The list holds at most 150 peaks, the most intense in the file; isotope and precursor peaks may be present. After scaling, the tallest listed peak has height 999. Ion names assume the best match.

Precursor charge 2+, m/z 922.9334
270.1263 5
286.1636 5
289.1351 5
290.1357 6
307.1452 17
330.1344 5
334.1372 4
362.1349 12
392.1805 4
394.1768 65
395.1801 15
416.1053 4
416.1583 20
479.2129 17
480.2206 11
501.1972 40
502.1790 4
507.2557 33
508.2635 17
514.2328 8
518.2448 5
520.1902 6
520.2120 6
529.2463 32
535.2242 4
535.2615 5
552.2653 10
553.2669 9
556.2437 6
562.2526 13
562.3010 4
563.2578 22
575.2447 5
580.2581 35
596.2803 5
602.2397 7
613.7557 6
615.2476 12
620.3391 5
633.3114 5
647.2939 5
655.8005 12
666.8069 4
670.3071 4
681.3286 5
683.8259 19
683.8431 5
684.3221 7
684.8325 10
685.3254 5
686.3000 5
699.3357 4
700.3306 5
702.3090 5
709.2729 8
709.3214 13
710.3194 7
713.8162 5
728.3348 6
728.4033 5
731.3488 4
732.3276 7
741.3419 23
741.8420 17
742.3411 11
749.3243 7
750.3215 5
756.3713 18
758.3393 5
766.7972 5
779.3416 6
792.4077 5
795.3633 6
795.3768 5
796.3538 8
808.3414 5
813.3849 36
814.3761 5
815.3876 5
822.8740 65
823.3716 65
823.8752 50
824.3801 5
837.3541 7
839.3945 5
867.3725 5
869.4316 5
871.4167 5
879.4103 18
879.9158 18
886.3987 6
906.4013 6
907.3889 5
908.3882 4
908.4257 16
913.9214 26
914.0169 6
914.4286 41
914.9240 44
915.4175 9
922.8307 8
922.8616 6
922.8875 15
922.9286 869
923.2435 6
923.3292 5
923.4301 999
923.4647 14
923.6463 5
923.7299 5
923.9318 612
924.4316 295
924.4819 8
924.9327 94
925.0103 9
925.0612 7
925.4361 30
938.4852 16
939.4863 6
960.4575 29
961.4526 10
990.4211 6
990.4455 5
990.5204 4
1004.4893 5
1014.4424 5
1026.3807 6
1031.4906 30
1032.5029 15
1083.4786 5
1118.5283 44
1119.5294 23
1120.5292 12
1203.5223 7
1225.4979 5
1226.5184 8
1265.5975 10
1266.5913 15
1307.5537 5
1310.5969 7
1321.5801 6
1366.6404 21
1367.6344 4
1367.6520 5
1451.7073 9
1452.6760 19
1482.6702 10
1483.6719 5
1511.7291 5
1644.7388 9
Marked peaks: -
Call: unidentified

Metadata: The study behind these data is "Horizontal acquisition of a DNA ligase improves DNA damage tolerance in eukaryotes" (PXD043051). Sample source (organism): Adineta vaga. Sample conditions: material: whole animal soluble protein extract. The proteins underwent trypsin digestion. The measurements were made on timsTOF Pro.